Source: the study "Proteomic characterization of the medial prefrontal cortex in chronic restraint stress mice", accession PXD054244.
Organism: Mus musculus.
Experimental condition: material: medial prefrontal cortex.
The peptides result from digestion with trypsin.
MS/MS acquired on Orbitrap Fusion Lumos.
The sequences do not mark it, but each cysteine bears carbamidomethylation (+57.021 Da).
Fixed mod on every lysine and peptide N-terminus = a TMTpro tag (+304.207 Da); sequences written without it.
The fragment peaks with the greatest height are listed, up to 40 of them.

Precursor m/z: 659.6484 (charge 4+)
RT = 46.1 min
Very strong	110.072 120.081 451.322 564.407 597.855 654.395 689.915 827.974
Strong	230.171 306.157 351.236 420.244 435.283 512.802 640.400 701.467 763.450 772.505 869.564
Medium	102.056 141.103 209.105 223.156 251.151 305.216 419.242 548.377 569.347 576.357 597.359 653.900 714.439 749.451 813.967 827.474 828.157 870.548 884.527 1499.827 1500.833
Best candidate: NGKDLGLAFEIPAHIK
Reliability: 90%
Mods: only the fixed ones
Elemental formula: C103[13C]21H202N24[15N]6O31
Calculated mass: 2634.5679 Da
Intensity explained: 52%
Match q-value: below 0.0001
From protein: ATP-dependent RNA helicase DDX1 (Ddx1, Q91VR5)
Location: 208-223
Fragment matches: 102.056 -> immonium E, 110.072 -> immonium H, 120.081 -> immonium F, 209.105 -> internal-AH, 223.156 -> internal-HI-CO, 251.151 -> internal-HI, 305.216 -> tag ion, 306.157 -> internal-PAH, 351.236 -> y3++, 419.242 -> internal-IPAH, 435.283 -> y5++, 451.322 -> y1, 564.407 -> y2, 597.359 -> b6++, 653.900 -> b7++, 701.467 -> y3, 772.505 -> y4, 827.474 -> b10++, 869.564 -> y5